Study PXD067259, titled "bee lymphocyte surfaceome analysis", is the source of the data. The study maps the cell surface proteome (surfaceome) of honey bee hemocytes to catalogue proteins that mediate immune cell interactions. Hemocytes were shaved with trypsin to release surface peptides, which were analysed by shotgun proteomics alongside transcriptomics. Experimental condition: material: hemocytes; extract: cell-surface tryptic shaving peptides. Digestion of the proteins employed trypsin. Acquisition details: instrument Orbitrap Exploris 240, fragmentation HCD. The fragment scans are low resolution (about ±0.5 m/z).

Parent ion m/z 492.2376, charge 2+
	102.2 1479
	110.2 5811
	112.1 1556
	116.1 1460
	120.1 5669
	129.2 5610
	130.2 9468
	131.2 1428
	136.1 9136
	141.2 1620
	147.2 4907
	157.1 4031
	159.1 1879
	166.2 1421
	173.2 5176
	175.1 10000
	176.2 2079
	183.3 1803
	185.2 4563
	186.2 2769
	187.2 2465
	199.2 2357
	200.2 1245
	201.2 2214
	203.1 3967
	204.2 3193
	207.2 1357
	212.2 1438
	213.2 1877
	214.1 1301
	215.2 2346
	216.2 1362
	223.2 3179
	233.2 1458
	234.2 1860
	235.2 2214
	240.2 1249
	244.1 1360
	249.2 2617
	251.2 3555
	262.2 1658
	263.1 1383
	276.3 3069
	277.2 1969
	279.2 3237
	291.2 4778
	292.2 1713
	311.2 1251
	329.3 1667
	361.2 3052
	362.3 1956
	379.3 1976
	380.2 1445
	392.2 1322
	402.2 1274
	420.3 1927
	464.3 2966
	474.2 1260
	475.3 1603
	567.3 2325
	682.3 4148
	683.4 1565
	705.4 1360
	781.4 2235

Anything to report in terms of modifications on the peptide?
No, nothing to report.

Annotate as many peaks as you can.
147.2 (y1 +K), 204.2 (y2 +G), 291.2 (y3 +S), 420.3 (y4 +E), 567.3 (y5 +F), 682.3 (y6 +D), 781.4 (y7 +V), 203.1 (b2 +TT), 129.2 (y1-H2O), 402.2 (y4-H2O), 185.2 (b2-H2O), 175.1 (a2), 120.1 (immonium F), 683.4 (y6 M+1)

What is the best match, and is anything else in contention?
TTVDFESGK
Probability correct: 99%
Not ruled out: n/a

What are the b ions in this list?
b2.

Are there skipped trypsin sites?
Zero.